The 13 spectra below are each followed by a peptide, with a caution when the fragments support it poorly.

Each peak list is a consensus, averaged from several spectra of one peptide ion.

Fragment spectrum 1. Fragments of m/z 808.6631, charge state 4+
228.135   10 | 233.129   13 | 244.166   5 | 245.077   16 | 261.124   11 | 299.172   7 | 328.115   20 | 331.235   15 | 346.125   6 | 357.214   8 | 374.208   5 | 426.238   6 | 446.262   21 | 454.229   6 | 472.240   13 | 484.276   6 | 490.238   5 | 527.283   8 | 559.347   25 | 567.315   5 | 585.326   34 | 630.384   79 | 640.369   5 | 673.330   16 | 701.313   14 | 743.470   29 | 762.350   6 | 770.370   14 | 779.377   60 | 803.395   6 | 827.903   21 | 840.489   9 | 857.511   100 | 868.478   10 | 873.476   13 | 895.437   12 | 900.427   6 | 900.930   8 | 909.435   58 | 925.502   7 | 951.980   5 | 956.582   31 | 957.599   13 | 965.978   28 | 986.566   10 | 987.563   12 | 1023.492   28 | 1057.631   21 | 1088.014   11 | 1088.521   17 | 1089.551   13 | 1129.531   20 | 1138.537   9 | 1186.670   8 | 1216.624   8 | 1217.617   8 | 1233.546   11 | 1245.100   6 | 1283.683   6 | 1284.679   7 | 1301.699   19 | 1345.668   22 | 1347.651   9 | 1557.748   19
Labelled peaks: y3 +LAK = 331.235, y4 +D = 446.262, y5 +L = 559.347, y6 +A = 630.384, y7 +I = 743.470, y8 +N = 857.511, y9 +V = 956.582, y10 +T = 1057.631, y11 +E = 1186.670, y12 +D = 1301.699, b3 +KLD = 357.214, b4 +D = 472.240, b5 +L = 585.326, b8 +PKD = 925.502, b10 +YQ = 1216.624, b11 +E = 1345.668, b13 +PD = 1557.748, b13^2 = 779.377, b14^2 +P = 827.903, b15^2 +Y = 909.435, b16^2 +L = 965.978, b17^2 +D = 1023.492, b18^2 +E = 1088.014, b19^2 +T = 1138.537, b21^2 +VN = 1245.100, y8-17 = 840.489, y12-18 = 1283.683, y12-17 = 1284.679, b4-18 = 454.229, b5-18 = 567.315, b13-18^2 = 770.370, b15-18^2 = 900.427, b15-17^2 = 900.930, b19-18^2 = 1129.531, int. NI = 228.135, int. PY-28 = 233.129, int. DE = 245.077, int. PY = 261.124, int. NIA = 299.172, int. DET-18 = 328.115, int. DET = 346.125, int. PYL = 374.208, int. PDPYLD = 701.313, y9 13C = 957.599, b18^2 13C = 1088.521, b10 13C = 1217.617
ID: KLDDLPKDYQEPDPYLDETVNIALDLAK [99%]

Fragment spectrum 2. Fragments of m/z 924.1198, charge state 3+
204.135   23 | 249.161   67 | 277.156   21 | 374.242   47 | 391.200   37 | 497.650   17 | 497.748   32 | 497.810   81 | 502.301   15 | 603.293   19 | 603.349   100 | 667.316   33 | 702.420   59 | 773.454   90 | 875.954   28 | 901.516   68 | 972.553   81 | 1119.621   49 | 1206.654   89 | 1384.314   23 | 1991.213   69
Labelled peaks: y2 +GK = 204.135, y4 +GL = 374.242, y5 +Q = 502.301, y6 +T = 603.349, y7 +V = 702.420, y8 +A = 773.454, y9 +Q = 901.516, y10 +A = 972.553, y11 +F = 1119.621, y12 +S = 1206.654
ID: KLY[+79.9663]N[+0.9840]LKDHN[+0.9840]EQVSFAQAVTQGLGK [85%]; or something else [15%]

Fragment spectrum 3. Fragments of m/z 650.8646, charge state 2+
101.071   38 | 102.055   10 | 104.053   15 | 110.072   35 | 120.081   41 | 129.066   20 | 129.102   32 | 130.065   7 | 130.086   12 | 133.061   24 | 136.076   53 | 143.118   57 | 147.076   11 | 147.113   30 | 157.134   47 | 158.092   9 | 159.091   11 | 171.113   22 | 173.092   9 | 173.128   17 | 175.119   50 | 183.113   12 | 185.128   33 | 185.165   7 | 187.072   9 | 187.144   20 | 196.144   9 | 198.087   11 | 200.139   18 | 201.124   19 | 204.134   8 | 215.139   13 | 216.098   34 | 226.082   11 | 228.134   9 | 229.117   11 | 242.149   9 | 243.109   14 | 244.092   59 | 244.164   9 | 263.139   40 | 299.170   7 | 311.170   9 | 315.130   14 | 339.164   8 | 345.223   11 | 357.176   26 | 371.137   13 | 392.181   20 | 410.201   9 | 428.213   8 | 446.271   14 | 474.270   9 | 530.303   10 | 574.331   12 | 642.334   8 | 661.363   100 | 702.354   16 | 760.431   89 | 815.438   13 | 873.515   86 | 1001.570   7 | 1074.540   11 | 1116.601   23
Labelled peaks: y1 +R = 175.119, y3 +GL = 345.223, y4 +T = 446.271, y5 +Q = 574.331, y6 +S = 661.363, y7 +V = 760.431, y8 +L = 873.515, y9 +Q = 1001.570, y10 +N[+0.9840] = 1116.601, b2 +LA = 185.128, b4 +N[+0.9840]Q = 428.213, y1-17 = 158.092, b4-18 = 410.201, a2 = 157.134, int. AN[+0.9840]Q = 315.130, int. N[+0.9840]QL = 357.176, imm. Q = 101.071
ID: LAN[+0.9840]QLVSQTGLR [99%]

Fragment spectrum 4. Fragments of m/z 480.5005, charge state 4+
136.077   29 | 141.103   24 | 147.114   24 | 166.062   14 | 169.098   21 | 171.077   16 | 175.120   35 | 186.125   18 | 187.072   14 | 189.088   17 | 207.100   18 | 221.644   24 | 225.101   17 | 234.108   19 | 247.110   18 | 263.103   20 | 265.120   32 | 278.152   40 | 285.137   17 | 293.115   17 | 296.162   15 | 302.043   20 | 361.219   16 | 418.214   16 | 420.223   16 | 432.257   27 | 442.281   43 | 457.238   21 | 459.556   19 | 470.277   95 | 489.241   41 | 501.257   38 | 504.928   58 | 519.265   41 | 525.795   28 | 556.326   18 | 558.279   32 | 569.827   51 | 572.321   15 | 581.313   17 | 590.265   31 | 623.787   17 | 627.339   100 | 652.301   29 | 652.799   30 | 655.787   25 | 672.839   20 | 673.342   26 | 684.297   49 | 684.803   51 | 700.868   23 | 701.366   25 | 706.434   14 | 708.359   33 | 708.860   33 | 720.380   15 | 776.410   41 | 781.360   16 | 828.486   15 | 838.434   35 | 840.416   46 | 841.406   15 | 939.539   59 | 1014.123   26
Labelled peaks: y2 +SQ = 234.108, y5 +PGI = 501.257, y9 = 939.539, y9^2 = 470.277, y11^2 +AQ = 569.827, y12^2 +D = 627.339, y13^2 +F = 700.868, b4 = 418.214, b5 +T = 519.265, b7 +FD = 781.360, y10-17^2 = 525.795, b13-17^2 = 701.366
ID: KTGMTFDAQPGRKPGISQ [90%]

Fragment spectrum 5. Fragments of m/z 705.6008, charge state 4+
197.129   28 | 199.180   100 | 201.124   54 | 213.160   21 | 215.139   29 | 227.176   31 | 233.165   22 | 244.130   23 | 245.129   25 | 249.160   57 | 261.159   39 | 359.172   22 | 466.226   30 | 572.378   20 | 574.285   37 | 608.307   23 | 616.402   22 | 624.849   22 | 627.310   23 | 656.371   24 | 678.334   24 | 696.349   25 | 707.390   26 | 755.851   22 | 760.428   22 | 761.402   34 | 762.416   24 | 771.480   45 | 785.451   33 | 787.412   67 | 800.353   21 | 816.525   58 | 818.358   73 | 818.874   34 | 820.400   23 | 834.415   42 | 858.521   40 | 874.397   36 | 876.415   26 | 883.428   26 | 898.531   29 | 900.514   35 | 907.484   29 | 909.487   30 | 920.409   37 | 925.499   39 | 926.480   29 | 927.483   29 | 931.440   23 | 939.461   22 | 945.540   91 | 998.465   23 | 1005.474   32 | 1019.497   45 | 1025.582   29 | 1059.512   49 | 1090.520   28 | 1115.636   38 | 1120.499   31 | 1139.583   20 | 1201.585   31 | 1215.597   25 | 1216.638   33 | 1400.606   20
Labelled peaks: y8 = 883.428, y9 +D = 998.465, y12 +ELC[+57.0215] = 1400.606, y14^2 +HV = 818.874, b2 +LI = 227.176, y15-17^2 = 874.397, a2 = 199.180
ID: LIGALLEDMVQHVELC[+57.0215]DSGHQAVER [60%]; or something else [40%]

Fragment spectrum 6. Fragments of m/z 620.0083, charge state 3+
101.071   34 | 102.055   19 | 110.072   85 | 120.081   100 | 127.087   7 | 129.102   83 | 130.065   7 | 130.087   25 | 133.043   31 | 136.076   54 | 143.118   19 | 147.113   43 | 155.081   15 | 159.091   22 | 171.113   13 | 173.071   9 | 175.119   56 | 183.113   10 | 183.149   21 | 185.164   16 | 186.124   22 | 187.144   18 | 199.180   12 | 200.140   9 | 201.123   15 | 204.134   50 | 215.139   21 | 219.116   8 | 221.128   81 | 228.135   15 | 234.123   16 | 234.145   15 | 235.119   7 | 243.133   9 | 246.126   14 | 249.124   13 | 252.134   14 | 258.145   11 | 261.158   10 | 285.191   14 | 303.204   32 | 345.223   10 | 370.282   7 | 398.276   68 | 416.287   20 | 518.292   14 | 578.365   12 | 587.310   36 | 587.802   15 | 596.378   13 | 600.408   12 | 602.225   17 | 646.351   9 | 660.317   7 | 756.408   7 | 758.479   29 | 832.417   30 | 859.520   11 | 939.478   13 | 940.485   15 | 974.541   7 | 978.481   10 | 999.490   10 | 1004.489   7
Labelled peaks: y1 +K = 147.113, y2 +G = 204.134, y3 +V = 303.204, y4 +I = 416.287, y6 +AI = 600.408, y8 +GT = 758.479, y9 +T = 859.520, y10 +D = 974.541, b2 +KG = 186.124, b3 +V = 285.191, b4 +L = 398.276, b6 +PT = 596.378, b7 +C[+57.0215] = 756.408, b9 +QD = 999.490, y1-18 = 129.102, y1-17 = 130.087, b6-18 = 578.365, a4 = 370.282, int. PTC[+57.0215]QD = 602.225, imm. Q = 101.071, imm. C(cam) = 133.043
ID: KGVLPTC[+57.0215]QDTGTAIIVGK [99%]

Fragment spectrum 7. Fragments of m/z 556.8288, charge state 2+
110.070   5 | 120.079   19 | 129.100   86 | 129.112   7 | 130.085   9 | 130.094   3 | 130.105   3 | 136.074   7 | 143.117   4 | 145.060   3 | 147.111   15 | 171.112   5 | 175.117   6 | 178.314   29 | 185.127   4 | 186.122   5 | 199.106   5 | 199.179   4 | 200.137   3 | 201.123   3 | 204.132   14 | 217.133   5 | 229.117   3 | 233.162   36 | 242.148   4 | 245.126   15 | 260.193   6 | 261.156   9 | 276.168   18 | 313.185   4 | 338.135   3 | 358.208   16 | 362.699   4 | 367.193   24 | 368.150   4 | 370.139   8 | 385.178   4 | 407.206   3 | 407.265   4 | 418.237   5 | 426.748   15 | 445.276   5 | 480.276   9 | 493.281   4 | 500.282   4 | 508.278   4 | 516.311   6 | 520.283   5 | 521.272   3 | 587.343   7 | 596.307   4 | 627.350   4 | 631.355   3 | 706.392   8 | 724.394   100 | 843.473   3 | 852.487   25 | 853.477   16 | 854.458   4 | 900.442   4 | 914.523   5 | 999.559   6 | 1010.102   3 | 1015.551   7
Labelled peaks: y1 +K = 147.111, y2 +G = 204.132, y3 +Y = 367.193, y4 +I = 480.276, y5 +F = 627.350, y6 +P = 724.394, y6^2 = 362.699, y7 +K = 852.487, y7^2 = 426.748, y8 +F = 999.559, y8^2 = 500.282, b2 +LF = 261.156, y1-18 = 129.100, y1-17 = 130.085, y2-18 = 186.122, y7-17^2 = 418.237, a2 = 233.162, int. PF-28 = 217.133, int. PF = 245.126, int. FK = 276.168, int. PFI = 358.208, int. FKPF = 520.283, int. PFIY = 521.272, imm. F = 120.079, imm. Y = 136.074, y7 13C = 853.477
ID: LFKPFIYGK [99%]

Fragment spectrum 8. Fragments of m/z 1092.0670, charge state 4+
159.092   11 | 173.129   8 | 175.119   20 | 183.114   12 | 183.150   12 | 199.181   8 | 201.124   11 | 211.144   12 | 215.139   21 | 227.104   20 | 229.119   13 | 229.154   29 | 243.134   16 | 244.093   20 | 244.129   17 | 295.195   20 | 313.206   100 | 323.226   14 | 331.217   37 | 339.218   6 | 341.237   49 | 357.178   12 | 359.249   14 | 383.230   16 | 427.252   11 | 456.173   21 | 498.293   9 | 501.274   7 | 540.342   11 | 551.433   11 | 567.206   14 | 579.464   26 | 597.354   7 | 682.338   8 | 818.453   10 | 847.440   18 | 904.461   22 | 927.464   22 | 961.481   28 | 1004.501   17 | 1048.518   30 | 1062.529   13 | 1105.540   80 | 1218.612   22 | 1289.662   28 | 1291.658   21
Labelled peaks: y1 +R = 175.119, y8 = 847.440, y9 +G = 904.461, y10 +G = 961.481, y11 +S = 1048.518, y12 +G = 1105.540, y13 +I = 1218.612, y14 +A = 1289.662, b2 +LE = 243.134, b4 +AL = 427.252, b5 +L = 540.342, a2 = 215.139, int. AVAD = 357.178, int. PEND = 456.173, int. PENDLI = 682.338
ID: LEALLAVADETASLIITGN[+0.9840]GDVVQPENDLIAIGSGGPYAQAAAR [75%]; or LEALLAVADETASLIITGNGDVVQPEN[+0.9840]DLIAIGSGGPYAQAAAR [15%]

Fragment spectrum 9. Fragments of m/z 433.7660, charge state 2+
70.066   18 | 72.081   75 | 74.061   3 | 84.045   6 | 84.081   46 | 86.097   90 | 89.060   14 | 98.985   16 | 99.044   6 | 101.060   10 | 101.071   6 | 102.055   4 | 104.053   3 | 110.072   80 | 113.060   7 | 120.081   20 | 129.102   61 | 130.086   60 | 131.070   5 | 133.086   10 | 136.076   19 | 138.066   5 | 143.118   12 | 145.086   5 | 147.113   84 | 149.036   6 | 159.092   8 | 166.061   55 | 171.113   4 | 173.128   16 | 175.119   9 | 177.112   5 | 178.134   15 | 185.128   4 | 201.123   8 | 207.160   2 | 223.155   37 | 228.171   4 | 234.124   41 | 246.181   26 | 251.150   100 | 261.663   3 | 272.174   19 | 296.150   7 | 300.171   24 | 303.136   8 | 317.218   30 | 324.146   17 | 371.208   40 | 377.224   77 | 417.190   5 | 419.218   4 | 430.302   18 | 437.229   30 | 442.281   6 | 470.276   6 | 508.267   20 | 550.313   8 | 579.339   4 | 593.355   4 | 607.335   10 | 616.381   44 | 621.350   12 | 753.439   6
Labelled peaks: y1 +K = 147.113, y2 +V = 246.181, y3 +A = 317.218, y4 +L = 430.302, y5 +W = 616.381, y6 +H = 753.439, y6^2 = 377.224, b2 +LH = 251.150, b3 +W = 437.229, b4 +L = 550.313, b5 +A = 621.350, y1-18 = 129.102, y1-17 = 130.086, y2-18 = 228.171, b3-18 = 419.218, a2 = 223.155, a5 = 593.355, int. AV-28 = 143.118, int. AV = 171.113, int. LA = 185.128, int. WL-28 = 272.174, int. HW-28 = 296.150, int. WL = 300.171, int. HW = 324.146, int. WLA = 371.208, int. WLAV = 470.276, int. HWLA = 508.267, imm. V = 72.081, imm. K-17 = 84.081, imm. L/I = 86.097, imm. H = 110.072, imm. W = 159.092
ID: LHWLAVK [99%]

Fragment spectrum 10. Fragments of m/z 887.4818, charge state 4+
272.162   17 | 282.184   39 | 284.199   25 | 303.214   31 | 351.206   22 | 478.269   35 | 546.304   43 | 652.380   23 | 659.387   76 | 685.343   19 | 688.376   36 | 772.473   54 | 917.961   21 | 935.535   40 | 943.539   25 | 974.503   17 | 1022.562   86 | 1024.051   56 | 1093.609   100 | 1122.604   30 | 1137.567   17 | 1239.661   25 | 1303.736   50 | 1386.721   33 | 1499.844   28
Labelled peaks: y2 +KR = 303.214, y4 +NE = 546.304, y5 +L = 659.387, y6 +L = 772.473, y7 +Y = 935.535, y8 +S = 1022.562, y9 +A = 1093.609, y11 +PI = 1303.736, y11^2 = 652.380, y13 +PV = 1499.844, b6 = 685.343, b20^2 = 1122.604, int. IAS = 272.162, int. PIA = 282.184, int. AIV = 284.199
ID: LIEEEALKEN[+0.9840]TQEVHAIVPVPIASYLLNEKR [90%]

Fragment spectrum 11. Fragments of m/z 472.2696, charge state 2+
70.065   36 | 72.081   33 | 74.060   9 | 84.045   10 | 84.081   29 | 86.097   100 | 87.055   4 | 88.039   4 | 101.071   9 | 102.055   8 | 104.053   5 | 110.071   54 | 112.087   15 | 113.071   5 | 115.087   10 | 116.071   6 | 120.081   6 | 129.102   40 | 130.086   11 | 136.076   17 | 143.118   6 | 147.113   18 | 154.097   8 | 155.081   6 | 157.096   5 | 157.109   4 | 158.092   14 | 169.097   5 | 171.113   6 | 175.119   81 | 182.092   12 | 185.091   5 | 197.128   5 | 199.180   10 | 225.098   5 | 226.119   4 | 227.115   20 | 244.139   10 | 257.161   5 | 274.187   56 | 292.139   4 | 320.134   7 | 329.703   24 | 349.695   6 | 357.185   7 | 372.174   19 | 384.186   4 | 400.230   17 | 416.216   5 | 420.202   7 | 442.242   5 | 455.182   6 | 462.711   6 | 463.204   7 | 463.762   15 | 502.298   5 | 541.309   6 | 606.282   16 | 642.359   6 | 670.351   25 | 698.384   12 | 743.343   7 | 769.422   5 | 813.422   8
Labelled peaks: y1 +R = 175.119, y2 +V = 274.187, y4 +VE = 502.298, y5^2 +R = 329.703, b2 +LG = 171.113, b4 +DR = 442.242, b5 +V = 541.309, b6 +E = 670.351, b7 +V = 769.422, y1-18 = 157.109, y1-17 = 158.092, y2-17 = 257.161, y7-17 = 813.422, a2 = 143.118, a6 = 642.359, imm. V = 72.081, imm. E-18 = 84.045, imm. L/I = 86.097, imm. D = 88.039, imm. E = 102.055, imm. R-17 = 112.087
ID: LGDRVEVR [99%]

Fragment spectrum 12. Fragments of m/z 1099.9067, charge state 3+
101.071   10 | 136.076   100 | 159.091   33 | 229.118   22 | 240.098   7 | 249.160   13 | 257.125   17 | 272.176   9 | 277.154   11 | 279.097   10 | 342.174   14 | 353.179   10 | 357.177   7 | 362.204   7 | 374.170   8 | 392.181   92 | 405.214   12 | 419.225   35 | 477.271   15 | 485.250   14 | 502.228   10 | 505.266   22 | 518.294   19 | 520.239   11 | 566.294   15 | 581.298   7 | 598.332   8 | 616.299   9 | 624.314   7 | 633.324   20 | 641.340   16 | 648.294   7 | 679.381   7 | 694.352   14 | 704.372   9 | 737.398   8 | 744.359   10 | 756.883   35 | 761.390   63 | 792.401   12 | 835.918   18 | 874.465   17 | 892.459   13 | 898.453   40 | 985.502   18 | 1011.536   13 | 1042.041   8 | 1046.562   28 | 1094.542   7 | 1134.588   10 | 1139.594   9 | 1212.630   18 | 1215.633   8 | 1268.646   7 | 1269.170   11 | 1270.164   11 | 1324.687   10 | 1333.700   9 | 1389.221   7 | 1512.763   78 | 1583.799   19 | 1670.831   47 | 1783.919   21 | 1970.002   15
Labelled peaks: y4 = 362.204, y5 +G = 419.225, y6 +V = 518.294, y7 +W = 704.372, y9 +HG = 898.453, y10 +I = 1011.536, y11 +Q = 1139.594, y12 +E = 1268.646, y14 +PF = 1512.763, y14^2 = 756.883, y15 +A = 1583.799, y15^2 = 792.401, y16 +S = 1670.831, y16^2 = 835.918, y17 +I = 1783.919, y17^2 = 892.459, y18 +W = 1970.002, y18^2 = 985.502, y19^2 +L = 1042.041, y21^2 +NA = 1134.588, y23^2 +GV = 1212.630, b2 +LD = 229.118, b3 +Y = 392.181, b4 +L = 505.266, b5 +Q = 633.324, b6 +Q = 761.390, b7 +L = 874.465, b11 = 1215.633, b22^2 = 1269.170, y25-17^2 = 1324.687, b3-18 = 374.170, b5-17 = 616.299, b6-17 = 744.359, a4 = 477.271, int. YL-28 = 249.160, int. QQ = 257.125, int. YL = 277.154, int. DY = 279.097, int. GVNA = 342.174, int. YLQ = 405.214, int. NALW = 485.250, int. PFEQ = 502.228, int. DYLQ = 520.239, imm. Q = 101.071, imm. Y = 136.076, imm. W = 159.091
ID: LDYLQQLGVNALWISAPFEQIHGWVGGGTK [99%]

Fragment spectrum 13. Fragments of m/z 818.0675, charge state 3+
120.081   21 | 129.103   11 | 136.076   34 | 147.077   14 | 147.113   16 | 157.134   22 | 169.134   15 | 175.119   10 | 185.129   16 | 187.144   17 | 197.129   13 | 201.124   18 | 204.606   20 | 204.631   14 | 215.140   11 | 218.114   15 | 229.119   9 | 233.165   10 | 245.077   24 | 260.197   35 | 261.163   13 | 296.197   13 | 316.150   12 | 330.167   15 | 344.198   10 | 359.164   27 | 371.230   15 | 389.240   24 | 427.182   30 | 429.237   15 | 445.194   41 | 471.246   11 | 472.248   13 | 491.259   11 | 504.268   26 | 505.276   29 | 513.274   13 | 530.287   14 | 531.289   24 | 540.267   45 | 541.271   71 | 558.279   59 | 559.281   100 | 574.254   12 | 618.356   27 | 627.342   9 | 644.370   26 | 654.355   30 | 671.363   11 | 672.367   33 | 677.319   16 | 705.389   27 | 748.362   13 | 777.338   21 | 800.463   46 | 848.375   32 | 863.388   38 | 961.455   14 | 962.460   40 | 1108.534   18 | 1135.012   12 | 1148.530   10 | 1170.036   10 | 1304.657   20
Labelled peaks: y1 +R = 175.119, y6 = 777.338, y7 +A = 848.375, y8 +I = 961.455, y9 +F = 1108.534, y11 +PV = 1304.657, b2 +LD = 229.119, b4 +EI = 471.246, b11 = 1148.530, a2 = 201.124, a3 = 330.167, imm. F = 120.081, imm. Y = 136.076
ID: LDEIDATGYGIPVFIATENEER [90%]

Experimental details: The sample comes from Escherichia coli. Ions fragmented via HCD.